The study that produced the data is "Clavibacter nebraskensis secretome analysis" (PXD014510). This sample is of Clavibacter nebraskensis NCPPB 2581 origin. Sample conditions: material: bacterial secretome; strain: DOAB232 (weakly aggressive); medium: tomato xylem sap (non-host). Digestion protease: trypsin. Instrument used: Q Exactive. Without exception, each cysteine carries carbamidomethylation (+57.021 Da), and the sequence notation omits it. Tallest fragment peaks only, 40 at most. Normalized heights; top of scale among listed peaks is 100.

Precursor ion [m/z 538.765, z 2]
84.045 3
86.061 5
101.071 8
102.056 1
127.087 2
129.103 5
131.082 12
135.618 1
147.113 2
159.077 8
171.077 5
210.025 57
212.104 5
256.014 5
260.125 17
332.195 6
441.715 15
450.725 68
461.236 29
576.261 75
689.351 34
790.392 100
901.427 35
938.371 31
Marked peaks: 790.392 y7; 576.261 y5; 450.725 y8-H2O²⁺; 901.427 y8-NH3; 689.351 y6; 461.236 y4; 131.082 a2; 159.077 b2; 101.071 Imm-Q; 332.195 y3; 129.103 y1-H2O; 84.045 Imm-E-H2O; 147.113 y1; 102.056 Imm-E
Putative IDs:
- SAQTIDEGQK	0.99
Modified residues: none
Chemical formula: C43H73N13O19
Calculated mass: 1075.5146 Da
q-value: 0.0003
Protein match: Cytochrome bc1 complex cytochrome c subunit (qcrC, A0AAI8ZIN2)
Position in protein: 50-59
Species: Clavibacter nebraskensis
Stretches of unproven order: S1-A2, G8-Q9